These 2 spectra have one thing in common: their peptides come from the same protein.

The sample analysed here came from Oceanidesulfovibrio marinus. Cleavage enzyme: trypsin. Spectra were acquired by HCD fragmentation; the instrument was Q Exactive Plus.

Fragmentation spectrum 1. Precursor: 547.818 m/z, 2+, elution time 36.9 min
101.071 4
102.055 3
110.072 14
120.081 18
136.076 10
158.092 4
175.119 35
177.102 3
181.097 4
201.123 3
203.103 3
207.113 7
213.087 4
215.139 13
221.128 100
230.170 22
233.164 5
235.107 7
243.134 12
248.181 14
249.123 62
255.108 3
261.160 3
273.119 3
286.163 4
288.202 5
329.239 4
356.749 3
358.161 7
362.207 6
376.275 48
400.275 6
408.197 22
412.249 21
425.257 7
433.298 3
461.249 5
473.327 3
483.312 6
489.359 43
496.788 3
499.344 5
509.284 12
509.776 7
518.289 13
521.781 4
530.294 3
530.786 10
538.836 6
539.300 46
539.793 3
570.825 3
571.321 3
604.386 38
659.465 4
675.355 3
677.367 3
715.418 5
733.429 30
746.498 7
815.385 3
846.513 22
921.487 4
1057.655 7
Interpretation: TFLEDLK(tmt)
Match probability: 0.98
Lower-ranked matches: n/a
Annotated peaks: 102.06 -> imm E | 120.08 -> imm F | 215.14 -> LE-CO internal | 221.13 -> a2 | 230.17 -> whole tag | 233.16 -> FL-CO internal | 243.13 -> LE internal | 249.12 -> b2 | 261.16 -> FL internal | 358.16 -> LED internal | 362.21 -> b3 | 376.28 -> y1 | 489.36 -> y2 | 539.30 -> parent-NH3++ | 604.39 -> y3 | 715.42 -> y4-H2O | 733.43 -> y4 | 846.51 -> y5

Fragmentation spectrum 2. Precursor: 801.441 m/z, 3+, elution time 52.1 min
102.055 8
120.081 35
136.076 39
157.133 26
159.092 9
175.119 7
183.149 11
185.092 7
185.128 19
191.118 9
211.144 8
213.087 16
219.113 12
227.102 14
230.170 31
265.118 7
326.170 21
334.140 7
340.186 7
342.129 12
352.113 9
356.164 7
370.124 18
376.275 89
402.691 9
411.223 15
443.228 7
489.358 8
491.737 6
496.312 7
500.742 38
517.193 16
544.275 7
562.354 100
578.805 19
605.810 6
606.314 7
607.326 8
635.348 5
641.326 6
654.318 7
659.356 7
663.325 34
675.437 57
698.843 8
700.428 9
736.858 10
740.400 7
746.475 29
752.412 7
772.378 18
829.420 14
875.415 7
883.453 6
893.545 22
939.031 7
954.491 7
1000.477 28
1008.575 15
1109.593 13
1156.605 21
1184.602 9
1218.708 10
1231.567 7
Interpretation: IAPDEGK(tmt)EDPLDFALWK(tmt)
Match probability: 0.99
Lower-ranked matches: n/a
Annotated peaks: 102.06 -> imm E | 120.08 -> imm F | 157.13 -> a2 | 159.09 -> imm W | 183.15 -> PL-CO internal | 185.09 -> PD-CO internal | 185.13 -> b2 | 191.12 -> FA-CO internal | 211.14 -> PL internal | 213.09 -> PD internal | 219.11 -> FA internal | 230.17 -> whole tag | 326.17 -> DPL internal | 334.14 -> DFA internal | 342.13 -> PDE internal | 376.28 -> y1 | 544.28 -> PLDFA internal | 562.35 -> y2 | 641.33 -> b10++ | 659.36 -> DEGK(tmt) internal | 675.44 -> y3 | 746.48 -> y4 | 893.55 -> y5 | 939.03 -> y12++ | 1008.58 -> y6 | 1109.59 -> y15++ | 1156.61 -> a9 | 1184.60 -> b9 | 1218.71 -> y8

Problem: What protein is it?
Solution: Cysteine--tRNA ligase (cysS, A0ABX6NER0).

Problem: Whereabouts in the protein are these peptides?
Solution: IAPDEGKEDPLDFALWK (168-184), TFLEDLK (420-426).

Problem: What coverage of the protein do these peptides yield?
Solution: Together they cover 24 out of 485 residues (5%).